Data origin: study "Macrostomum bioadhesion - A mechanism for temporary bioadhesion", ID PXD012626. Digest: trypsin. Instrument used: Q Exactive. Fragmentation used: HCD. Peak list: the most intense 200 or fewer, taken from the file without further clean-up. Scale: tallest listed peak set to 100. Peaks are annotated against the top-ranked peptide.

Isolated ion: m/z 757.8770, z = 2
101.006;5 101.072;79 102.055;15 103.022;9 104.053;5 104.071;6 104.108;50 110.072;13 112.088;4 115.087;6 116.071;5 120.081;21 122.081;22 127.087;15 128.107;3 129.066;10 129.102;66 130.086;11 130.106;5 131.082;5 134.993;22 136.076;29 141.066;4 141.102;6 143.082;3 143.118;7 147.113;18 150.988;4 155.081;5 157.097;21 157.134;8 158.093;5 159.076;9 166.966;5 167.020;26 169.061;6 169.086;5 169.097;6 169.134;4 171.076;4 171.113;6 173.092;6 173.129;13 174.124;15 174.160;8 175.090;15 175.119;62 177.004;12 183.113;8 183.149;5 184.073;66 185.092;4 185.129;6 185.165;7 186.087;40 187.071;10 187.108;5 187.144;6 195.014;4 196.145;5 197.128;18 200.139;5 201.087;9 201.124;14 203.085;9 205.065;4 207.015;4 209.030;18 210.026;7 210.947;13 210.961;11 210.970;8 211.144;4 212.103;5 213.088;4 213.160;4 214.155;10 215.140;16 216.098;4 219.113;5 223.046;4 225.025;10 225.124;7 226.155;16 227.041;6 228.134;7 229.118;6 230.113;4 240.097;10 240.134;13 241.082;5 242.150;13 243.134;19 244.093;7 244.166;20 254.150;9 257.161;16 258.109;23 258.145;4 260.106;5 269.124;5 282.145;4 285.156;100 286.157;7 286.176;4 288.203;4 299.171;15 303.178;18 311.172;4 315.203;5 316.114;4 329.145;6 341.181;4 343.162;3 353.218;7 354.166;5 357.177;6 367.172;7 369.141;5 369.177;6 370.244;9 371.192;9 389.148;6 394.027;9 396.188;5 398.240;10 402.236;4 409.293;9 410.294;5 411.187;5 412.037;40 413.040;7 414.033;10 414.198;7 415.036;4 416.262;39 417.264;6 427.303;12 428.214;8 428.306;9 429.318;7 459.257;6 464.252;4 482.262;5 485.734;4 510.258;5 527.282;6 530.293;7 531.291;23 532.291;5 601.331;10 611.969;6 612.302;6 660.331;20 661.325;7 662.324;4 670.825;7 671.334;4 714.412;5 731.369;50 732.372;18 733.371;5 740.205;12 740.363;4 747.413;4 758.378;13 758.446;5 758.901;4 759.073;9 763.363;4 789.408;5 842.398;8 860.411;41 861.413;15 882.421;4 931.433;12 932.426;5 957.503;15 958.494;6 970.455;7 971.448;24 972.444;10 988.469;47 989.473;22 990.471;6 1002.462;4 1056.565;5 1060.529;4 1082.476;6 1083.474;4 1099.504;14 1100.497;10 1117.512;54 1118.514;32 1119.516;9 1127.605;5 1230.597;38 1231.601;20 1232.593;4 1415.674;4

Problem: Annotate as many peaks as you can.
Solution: 101.072 immonium Q, 102.055 immonium E, 112.088 immonium R-NH3, 129.102 a2, 130.106 a2 isotope, 157.097 b2, 158.093 y1-NH3, 175.119 y1, 257.161 a3, 285.156 b3, 286.157 b3 isotope, 299.171 internal-GQL, 303.178 y2, 316.114 internal-AED, 329.145 internal-QEA, 357.177 internal-DIQ, 370.244 a4, 371.192 internal-QLE, 398.240 b4, 416.262 y3, 417.264 y3 isotope, 428.214 internal-GQLE, 485.734 y8-H2O++, 510.258 b5-NH3, 527.282 b5, 531.291 y4, 532.291 y4 isotope, 660.331 y5, 670.825 y11-H2O++, 731.369 y6, 732.372 y6 isotope, 733.371 y6 2nd isotope, 842.398 y7-H2O, 860.411 y7, 861.413 y7 isotope, 970.455 y8-H2O, 971.448 y8-NH3, 972.444 y8-NH3 isotope, 988.469 y8, 989.473 y8 isotope, 990.471 y8 2nd isotope, 1117.512 y9, 1118.514 y9 isotope, 1119.516 y9 2nd isotope, 1230.597 y10, 1231.601 y10 isotope, 1415.674 y12

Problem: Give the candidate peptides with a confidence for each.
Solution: VGQLEQEAEDIQR (0.99)
Apparently also in the isolation window: AMGEAVDQIAAGSAPK, 2+, precursor 758.38. Ions: 147.113 y1, 203.085 b2, 244.166 y2, 260.106 b3, 315.203 y3, 389.148 b4, 402.236 y4, 459.257 y5, 530.293 y6, 601.331 y7, 714.412 y8, 957.503 y10, 1056.565 y11, 1127.605 y12